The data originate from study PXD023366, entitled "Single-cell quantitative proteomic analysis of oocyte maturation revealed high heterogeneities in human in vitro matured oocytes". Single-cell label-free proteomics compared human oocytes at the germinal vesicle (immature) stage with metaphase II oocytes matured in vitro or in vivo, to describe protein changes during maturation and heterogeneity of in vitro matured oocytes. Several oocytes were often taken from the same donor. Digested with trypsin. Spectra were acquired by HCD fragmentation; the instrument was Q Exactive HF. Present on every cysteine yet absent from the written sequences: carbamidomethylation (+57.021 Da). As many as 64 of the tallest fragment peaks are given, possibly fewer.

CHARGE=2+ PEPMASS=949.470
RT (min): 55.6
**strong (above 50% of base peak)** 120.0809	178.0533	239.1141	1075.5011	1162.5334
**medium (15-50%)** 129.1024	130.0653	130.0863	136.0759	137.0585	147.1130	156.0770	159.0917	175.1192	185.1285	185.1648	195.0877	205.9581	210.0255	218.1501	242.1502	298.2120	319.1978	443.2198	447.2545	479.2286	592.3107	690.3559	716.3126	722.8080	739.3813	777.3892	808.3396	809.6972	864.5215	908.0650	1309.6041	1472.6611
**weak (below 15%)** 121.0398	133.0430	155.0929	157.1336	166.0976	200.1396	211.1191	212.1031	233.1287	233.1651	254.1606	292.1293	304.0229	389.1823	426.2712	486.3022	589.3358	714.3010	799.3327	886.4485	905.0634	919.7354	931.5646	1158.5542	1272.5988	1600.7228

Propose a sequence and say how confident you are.
1. ALIQYFSPYVSADMHR, 99%

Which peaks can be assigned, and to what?
175.1192	y1
443.2198	y3
716.3126	y6
1075.5011	y9
1162.5334	y10
1309.6041	y11
1472.6611	y12
1600.7228	y13
185.1285	b2
298.2120	b3
426.2712	b4
589.3358	b5
157.1336	a2
120.0809	imm(F)
136.0759	imm(Y)

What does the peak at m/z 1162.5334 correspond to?
m/z 1162.5334: y10, the last 10 residues (SPYVSADMHR), charge 1+.

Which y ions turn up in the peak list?
y1, y3, y6, y9, y10, y11, y12 and y13.